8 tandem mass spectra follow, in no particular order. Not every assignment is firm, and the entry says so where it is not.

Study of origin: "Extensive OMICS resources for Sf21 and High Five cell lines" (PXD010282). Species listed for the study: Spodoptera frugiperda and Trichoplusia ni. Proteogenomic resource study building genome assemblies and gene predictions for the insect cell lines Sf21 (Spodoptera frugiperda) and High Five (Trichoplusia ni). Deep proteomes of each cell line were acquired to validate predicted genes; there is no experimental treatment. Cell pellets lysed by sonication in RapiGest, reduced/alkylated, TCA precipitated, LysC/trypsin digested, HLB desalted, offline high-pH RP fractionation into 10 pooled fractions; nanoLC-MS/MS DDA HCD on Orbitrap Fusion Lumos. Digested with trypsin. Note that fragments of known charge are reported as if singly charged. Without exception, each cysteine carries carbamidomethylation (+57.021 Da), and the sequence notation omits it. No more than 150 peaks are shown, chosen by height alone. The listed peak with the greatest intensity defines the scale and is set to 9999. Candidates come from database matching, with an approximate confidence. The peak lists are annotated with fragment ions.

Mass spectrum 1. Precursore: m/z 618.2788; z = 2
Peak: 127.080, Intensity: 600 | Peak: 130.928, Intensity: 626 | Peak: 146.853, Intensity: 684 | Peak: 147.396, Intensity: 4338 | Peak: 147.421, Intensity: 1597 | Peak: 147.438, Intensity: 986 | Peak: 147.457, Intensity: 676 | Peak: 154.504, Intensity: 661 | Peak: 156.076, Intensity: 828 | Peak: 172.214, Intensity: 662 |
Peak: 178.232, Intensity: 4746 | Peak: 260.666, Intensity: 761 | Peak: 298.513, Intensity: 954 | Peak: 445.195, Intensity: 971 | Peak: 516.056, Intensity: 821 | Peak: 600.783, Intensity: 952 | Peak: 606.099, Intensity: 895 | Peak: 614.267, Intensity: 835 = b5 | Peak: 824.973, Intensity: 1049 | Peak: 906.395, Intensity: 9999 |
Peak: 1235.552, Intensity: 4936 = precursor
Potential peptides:
* M(ox)TDHLM(ox)VSNR - 0.35
Precursor neutral mass: 1234.543 Da

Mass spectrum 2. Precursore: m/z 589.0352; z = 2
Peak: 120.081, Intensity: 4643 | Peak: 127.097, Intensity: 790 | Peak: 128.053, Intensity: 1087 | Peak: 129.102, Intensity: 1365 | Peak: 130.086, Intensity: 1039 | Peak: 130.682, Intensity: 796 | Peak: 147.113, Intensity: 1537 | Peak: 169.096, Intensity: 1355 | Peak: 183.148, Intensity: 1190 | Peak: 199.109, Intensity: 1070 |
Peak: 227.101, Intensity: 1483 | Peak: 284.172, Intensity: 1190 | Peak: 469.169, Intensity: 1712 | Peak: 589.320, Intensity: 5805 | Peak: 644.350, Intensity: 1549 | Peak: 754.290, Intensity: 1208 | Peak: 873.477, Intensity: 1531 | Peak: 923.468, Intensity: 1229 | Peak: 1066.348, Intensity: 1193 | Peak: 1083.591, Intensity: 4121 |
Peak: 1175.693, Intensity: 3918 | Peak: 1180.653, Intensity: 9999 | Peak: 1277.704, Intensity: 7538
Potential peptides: no peptide assigned
Precursor neutral mass: 1176.056 Da

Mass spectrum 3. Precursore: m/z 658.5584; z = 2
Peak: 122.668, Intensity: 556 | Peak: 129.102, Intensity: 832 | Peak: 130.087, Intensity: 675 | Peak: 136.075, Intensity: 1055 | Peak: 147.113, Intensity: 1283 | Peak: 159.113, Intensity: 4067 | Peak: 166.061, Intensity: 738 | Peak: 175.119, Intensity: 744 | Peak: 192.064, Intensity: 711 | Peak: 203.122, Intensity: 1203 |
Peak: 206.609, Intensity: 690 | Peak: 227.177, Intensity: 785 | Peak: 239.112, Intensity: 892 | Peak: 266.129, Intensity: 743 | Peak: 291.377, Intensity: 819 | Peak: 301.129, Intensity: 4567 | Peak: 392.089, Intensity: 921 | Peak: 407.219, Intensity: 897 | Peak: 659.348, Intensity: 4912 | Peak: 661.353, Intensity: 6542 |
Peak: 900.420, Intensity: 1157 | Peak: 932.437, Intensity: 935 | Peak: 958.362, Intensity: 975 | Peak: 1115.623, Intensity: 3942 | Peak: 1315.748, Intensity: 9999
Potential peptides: no peptide assigned
Precursor neutral mass: 1315.102 Da

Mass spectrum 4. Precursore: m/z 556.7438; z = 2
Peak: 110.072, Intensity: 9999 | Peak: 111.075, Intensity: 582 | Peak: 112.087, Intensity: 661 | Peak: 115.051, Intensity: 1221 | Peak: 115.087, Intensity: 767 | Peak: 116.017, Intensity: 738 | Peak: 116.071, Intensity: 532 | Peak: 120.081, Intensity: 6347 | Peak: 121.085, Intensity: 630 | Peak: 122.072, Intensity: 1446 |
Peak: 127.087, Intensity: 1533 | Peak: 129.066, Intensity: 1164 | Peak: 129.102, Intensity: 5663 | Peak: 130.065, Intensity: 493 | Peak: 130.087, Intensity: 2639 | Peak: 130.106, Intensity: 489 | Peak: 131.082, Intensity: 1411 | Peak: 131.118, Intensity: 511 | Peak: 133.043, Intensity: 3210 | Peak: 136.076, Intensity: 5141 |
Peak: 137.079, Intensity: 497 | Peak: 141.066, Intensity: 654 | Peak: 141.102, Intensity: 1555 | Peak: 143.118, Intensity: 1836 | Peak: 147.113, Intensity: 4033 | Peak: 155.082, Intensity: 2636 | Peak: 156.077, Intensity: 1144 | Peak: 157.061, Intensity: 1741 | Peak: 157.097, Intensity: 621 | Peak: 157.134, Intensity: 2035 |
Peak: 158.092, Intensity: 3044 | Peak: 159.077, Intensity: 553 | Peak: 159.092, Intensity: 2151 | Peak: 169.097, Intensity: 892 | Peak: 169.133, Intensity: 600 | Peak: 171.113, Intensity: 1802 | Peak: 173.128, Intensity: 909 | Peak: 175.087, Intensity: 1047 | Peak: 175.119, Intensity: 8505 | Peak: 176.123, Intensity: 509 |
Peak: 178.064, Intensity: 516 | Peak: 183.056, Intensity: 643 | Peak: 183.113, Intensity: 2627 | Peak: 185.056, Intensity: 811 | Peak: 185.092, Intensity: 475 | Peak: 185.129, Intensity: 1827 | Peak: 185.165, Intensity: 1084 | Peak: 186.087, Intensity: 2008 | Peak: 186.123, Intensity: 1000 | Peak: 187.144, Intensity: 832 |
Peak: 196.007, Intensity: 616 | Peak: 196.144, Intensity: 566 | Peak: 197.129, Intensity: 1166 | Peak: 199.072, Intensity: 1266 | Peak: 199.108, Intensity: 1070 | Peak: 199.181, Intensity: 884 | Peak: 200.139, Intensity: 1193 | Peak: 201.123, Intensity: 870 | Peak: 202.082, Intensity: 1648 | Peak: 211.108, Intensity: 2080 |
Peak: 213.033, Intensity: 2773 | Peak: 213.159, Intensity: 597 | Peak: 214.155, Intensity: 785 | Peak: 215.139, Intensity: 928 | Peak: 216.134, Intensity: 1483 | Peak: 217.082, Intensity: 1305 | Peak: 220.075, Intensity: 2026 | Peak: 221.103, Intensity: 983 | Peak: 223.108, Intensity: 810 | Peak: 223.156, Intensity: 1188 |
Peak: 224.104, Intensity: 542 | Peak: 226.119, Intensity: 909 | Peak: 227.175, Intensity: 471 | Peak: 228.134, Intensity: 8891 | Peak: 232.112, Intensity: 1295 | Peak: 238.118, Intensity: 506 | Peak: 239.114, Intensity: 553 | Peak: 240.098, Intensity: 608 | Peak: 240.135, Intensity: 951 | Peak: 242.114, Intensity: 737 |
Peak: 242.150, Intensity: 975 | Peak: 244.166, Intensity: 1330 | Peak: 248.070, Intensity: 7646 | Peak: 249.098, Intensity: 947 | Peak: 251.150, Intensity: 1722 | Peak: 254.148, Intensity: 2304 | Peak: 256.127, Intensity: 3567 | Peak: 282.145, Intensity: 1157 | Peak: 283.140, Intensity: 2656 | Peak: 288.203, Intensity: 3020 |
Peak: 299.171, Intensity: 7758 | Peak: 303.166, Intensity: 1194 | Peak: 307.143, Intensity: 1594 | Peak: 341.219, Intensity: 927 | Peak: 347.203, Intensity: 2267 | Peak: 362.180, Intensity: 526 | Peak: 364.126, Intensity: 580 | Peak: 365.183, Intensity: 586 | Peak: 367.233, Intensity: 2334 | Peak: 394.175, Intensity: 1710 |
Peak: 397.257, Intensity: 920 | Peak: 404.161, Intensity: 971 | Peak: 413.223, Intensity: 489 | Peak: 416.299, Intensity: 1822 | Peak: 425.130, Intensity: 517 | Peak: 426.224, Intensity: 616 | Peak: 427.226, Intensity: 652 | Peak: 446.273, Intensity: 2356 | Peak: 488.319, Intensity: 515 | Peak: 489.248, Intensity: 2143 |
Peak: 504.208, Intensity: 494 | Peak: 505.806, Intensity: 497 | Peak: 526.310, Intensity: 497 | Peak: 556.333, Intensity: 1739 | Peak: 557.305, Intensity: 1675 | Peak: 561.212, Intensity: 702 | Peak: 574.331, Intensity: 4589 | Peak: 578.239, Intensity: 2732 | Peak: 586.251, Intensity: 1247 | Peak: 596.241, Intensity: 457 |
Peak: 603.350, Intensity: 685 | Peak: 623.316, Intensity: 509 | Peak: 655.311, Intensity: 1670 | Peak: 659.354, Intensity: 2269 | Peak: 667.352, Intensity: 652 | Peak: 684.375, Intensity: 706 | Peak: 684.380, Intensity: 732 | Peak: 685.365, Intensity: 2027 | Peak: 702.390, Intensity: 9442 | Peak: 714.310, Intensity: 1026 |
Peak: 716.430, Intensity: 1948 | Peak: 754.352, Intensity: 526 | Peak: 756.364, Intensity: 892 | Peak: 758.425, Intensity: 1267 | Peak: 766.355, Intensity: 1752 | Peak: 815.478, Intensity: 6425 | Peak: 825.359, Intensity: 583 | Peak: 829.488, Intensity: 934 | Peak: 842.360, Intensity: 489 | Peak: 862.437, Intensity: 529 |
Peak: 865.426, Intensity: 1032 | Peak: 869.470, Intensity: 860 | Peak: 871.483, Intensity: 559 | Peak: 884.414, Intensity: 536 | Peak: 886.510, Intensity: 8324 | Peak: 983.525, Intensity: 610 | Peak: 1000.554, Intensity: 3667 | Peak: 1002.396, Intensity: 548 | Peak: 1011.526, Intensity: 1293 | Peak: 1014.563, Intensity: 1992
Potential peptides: not identified
Precursor neutral mass: 1111.473 Da

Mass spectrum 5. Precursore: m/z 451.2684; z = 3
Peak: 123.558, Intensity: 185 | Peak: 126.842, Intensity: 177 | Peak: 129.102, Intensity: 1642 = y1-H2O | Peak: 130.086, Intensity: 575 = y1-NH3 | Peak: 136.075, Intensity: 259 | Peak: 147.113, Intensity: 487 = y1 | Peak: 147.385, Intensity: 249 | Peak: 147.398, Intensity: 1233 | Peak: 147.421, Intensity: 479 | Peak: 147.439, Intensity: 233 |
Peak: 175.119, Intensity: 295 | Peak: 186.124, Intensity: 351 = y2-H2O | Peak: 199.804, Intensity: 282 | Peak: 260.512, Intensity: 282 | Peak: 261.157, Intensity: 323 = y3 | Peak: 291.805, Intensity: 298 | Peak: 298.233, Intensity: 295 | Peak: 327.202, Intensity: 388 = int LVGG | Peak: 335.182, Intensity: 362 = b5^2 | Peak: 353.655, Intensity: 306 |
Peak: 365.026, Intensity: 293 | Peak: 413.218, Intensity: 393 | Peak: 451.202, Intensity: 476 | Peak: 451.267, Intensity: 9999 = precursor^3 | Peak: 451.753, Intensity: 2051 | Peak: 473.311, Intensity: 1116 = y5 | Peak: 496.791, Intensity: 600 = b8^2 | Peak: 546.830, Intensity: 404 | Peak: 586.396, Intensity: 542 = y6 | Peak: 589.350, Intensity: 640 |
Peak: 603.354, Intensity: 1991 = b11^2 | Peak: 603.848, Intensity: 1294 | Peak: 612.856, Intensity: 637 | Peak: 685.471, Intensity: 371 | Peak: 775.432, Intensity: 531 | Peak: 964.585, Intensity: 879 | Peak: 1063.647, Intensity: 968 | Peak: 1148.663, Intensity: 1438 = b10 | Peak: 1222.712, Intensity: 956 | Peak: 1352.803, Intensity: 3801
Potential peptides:
* NRQNRPILVGGK - 0.98
Modified residues: none
Precursor neutral mass: 1350.783 Da

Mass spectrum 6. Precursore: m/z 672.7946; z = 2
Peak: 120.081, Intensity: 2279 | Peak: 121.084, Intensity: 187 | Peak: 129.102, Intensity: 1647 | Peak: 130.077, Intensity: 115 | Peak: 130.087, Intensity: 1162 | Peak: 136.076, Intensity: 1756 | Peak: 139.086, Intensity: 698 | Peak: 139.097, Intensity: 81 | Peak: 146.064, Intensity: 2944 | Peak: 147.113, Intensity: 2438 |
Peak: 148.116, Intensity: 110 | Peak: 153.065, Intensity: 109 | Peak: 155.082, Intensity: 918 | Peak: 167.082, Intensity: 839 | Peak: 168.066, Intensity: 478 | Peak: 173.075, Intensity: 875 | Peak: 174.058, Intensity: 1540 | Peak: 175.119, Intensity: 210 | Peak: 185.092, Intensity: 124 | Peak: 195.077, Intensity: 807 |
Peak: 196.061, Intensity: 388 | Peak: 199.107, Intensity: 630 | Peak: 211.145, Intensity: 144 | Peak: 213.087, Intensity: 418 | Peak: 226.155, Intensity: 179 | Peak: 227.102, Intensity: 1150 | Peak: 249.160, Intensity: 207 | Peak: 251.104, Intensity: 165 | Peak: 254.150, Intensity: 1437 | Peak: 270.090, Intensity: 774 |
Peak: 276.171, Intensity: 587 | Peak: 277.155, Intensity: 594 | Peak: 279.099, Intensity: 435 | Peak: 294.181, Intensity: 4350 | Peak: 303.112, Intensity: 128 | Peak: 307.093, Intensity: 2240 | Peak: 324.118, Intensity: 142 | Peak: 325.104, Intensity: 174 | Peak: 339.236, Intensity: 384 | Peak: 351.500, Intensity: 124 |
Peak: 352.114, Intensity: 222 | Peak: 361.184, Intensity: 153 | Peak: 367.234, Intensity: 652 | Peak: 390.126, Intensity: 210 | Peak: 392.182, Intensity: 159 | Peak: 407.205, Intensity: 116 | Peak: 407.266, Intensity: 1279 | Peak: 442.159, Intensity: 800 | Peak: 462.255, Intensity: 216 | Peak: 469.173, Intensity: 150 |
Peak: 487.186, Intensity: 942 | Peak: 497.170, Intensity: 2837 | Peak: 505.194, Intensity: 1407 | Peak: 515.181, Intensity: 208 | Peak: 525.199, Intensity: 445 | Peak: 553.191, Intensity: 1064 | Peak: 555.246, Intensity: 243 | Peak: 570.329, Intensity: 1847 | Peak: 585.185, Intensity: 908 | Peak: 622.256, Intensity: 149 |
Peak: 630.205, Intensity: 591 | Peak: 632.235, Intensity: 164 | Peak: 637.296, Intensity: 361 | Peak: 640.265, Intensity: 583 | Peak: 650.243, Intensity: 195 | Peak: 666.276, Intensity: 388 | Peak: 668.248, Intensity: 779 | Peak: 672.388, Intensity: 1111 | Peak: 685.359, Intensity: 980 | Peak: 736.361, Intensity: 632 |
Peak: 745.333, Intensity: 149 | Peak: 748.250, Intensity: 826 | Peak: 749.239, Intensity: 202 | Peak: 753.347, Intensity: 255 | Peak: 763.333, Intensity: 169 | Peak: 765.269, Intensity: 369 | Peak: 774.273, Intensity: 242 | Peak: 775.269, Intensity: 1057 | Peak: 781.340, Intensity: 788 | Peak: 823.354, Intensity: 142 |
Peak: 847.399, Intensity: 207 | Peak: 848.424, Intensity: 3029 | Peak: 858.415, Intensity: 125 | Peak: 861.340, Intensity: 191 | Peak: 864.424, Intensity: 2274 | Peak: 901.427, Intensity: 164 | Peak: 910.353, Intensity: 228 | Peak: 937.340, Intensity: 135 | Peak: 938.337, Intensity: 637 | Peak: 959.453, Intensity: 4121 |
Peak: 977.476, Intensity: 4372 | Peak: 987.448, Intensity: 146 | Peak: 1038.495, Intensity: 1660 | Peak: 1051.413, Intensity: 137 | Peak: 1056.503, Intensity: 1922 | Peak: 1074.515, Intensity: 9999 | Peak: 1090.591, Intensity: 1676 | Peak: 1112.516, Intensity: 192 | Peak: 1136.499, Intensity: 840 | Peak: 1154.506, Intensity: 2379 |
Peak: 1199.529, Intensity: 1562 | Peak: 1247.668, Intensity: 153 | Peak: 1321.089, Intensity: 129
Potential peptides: no reliable match
Precursor neutral mass: 1343.575 Da

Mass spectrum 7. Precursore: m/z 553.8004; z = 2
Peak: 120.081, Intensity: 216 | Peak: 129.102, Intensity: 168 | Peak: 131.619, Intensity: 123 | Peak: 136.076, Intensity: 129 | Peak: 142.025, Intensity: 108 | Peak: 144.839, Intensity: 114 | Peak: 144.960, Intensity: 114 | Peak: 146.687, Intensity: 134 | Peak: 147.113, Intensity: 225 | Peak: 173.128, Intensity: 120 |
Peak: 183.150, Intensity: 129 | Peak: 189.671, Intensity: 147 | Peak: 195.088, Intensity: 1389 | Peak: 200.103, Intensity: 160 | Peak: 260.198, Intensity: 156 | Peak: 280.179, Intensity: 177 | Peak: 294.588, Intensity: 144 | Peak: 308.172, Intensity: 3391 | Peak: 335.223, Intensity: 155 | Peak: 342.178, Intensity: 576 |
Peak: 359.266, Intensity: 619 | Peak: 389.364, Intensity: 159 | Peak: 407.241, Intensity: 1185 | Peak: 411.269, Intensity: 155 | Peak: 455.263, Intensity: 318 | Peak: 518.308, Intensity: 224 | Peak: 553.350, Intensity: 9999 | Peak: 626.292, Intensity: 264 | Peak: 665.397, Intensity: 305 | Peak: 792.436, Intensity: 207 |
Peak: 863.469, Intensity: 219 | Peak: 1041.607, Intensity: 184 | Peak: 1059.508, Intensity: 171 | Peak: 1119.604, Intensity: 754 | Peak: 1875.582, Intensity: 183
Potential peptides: none found
Precursor neutral mass: 1105.586 Da

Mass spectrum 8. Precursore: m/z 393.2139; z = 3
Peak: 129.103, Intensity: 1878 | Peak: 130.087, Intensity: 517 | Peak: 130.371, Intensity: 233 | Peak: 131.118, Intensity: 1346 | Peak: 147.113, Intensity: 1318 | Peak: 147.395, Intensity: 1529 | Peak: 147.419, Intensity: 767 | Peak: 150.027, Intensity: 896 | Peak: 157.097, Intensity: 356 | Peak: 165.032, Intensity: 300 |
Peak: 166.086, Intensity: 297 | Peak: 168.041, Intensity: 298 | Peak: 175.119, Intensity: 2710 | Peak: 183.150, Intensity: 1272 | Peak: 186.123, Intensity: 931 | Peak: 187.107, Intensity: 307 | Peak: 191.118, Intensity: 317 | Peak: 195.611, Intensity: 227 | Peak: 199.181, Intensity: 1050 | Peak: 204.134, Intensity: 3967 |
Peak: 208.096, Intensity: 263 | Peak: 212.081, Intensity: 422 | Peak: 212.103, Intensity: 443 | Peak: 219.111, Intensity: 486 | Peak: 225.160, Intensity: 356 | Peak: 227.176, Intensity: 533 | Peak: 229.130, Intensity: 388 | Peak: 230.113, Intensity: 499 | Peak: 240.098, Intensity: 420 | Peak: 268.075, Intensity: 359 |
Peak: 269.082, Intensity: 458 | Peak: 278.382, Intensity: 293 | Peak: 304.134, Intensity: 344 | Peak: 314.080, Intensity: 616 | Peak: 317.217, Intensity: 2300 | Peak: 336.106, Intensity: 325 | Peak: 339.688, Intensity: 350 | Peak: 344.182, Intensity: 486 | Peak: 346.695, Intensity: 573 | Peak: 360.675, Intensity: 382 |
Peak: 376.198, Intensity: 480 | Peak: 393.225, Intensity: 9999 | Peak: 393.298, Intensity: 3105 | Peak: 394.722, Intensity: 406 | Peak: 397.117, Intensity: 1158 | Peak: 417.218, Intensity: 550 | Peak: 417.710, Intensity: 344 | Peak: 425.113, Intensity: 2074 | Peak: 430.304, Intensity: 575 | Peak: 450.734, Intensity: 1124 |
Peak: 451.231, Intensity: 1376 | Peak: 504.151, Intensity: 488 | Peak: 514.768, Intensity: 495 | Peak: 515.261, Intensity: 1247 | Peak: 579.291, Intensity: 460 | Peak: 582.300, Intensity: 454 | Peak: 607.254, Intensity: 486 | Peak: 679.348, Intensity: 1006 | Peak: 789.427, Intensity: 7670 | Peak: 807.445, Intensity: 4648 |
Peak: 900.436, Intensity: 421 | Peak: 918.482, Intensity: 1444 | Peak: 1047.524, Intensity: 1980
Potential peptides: no peptide assigned
Precursor neutral mass: 1176.620 Da